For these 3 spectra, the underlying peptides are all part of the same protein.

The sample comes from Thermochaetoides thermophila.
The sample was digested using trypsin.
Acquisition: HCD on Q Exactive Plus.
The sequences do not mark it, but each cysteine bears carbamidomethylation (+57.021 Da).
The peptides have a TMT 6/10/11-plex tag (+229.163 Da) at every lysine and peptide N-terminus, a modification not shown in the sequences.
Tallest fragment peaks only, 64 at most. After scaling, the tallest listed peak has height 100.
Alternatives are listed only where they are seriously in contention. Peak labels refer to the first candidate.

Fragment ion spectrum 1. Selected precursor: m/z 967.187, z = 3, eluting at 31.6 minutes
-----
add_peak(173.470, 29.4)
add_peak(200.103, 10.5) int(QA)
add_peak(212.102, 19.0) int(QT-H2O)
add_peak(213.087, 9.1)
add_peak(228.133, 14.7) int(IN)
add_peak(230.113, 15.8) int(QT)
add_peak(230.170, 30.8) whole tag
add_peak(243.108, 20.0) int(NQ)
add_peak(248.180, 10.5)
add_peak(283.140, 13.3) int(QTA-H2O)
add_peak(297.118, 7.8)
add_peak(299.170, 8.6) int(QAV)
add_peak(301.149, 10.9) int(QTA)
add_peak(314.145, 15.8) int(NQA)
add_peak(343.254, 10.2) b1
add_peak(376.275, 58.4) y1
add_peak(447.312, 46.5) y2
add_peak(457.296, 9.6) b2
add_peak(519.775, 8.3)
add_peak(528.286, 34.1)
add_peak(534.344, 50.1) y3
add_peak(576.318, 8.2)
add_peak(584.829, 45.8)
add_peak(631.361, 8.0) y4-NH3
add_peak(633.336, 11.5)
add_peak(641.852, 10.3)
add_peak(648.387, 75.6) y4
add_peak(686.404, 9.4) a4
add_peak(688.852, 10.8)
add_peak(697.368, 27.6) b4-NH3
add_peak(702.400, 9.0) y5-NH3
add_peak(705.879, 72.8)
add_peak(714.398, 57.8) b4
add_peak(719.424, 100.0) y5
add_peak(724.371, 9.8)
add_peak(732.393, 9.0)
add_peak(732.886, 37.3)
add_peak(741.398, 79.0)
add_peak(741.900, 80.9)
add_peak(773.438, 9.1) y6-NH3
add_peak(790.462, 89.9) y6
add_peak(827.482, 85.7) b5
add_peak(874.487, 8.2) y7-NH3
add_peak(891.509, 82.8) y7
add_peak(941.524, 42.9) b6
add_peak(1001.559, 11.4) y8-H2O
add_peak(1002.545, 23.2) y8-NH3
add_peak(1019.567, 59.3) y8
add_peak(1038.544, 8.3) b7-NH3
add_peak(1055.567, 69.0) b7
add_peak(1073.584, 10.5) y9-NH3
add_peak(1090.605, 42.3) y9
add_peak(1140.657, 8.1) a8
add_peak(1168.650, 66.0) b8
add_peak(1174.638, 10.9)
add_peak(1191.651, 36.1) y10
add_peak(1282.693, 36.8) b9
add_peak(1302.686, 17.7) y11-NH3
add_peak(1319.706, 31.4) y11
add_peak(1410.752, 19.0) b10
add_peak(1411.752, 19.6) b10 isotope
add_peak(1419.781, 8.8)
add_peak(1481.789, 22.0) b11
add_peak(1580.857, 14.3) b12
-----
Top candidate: LNQEINNLNQAVQTAQTAANSAK, very strong, 99%

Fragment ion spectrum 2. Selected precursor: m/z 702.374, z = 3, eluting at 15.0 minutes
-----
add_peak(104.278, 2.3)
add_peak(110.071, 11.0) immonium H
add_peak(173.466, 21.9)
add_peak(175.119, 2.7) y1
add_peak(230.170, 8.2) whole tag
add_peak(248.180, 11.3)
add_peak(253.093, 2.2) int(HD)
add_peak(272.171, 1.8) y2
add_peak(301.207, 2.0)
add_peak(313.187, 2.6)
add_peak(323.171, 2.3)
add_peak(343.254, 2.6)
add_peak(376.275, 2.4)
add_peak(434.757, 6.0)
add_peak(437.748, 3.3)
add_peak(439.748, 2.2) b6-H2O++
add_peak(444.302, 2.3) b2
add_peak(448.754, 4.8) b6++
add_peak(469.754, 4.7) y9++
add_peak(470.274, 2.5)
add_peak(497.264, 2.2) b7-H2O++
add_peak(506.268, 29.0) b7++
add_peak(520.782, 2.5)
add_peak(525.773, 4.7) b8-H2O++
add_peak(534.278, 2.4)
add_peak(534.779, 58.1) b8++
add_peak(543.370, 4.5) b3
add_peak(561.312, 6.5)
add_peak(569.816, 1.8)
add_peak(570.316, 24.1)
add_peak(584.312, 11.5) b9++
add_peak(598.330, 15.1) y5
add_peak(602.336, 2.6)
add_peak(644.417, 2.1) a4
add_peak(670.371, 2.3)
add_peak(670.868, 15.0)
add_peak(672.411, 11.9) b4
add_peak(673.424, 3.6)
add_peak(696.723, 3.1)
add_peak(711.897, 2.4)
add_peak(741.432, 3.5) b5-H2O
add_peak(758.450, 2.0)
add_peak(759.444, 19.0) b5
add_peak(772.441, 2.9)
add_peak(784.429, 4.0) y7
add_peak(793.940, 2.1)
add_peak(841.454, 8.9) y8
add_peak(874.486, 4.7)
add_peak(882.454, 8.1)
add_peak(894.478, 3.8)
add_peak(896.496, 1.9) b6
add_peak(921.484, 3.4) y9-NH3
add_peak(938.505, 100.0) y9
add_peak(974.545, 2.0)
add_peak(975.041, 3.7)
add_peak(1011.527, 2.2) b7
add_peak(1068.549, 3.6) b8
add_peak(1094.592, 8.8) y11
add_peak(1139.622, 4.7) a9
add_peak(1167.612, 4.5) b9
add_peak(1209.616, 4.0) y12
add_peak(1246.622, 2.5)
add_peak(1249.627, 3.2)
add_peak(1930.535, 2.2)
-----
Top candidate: TLVESHDGVPGSVPQTPR, very strong, 98%

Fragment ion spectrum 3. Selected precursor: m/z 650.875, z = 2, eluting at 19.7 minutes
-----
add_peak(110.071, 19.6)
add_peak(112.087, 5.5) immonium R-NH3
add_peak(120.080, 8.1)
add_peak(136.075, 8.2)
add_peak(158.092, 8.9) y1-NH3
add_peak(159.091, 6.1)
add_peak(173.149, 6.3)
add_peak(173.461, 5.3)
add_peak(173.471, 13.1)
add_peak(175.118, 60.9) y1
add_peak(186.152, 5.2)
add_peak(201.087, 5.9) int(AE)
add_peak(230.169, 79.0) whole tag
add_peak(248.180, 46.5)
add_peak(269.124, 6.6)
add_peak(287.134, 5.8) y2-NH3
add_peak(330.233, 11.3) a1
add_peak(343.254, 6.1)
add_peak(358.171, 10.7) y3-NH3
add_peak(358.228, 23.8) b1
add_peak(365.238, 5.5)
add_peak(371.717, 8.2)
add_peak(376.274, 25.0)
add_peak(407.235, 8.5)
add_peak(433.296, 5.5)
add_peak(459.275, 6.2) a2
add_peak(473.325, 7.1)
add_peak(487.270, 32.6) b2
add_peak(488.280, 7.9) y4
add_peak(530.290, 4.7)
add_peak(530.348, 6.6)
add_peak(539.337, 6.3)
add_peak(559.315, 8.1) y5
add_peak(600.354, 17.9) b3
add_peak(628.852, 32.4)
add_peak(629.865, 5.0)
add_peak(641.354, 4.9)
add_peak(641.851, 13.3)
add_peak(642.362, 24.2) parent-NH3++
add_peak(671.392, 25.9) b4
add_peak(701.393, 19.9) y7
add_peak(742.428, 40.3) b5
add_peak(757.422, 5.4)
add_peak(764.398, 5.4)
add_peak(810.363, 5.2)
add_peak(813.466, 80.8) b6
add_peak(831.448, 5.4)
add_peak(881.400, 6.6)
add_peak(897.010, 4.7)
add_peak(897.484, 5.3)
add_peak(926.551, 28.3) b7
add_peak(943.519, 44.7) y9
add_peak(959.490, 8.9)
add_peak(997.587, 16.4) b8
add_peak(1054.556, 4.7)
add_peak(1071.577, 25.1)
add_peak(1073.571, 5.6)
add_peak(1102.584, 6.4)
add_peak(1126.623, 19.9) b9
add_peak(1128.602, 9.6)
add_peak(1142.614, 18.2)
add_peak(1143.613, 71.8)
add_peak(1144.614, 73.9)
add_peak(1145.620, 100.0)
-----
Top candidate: QELAAAIAER, very strong, 99%

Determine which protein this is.
Protein MLP1 homolog (MLP1, G0SA56, Chaetomium thermophilum).